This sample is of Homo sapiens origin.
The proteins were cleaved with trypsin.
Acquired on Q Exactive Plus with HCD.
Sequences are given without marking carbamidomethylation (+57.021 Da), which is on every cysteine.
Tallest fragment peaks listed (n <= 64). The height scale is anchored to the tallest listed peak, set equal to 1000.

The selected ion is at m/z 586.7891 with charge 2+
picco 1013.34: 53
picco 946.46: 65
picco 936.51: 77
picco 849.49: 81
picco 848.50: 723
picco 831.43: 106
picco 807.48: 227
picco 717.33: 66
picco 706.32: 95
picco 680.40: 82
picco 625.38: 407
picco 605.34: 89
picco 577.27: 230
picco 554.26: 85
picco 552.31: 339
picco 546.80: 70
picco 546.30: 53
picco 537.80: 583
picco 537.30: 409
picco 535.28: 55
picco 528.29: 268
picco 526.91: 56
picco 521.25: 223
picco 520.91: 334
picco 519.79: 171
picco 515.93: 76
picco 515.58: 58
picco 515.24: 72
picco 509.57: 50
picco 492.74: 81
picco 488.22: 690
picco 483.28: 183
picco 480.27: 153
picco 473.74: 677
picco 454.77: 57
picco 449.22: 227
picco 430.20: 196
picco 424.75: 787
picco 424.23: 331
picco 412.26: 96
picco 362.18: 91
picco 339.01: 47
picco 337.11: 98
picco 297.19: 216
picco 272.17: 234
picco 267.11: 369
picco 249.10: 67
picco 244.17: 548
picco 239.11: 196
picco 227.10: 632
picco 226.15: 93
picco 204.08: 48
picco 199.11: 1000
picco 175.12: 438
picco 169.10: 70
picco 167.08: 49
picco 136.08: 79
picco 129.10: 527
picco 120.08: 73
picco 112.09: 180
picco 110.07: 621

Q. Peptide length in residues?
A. Its length is 11 residues.

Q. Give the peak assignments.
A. a(2) at 199.11; y(9)-H3PO4++ at 424.75; y(9)-H3PO4 at 848.50; y(9)++ at 473.74; b(2) at 227.10; p-H3PO4++ at 537.80; y(2) at 244.17; y(1)-H2O at 129.10; y(6)-H3PO4 at 552.31; y(3)-H2O at 297.19; y(5) at 483.28; b(9)-H3PO4 at 831.43; y(4) at 412.26; y(2)-H2O at 226.15; y(7)-H3PO4 at 680.40; int(PA) at 169.10; y(9) at 946.46

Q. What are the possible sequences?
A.
1) PEPAKS(+79.97)APAPK (confident)

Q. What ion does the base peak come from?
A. The ion a(2) gives the peak at m/z 199.11; it corresponds to the first 2 residues (PE), charge 1+, minus CO.

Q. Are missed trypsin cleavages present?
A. 1 missed, following K5.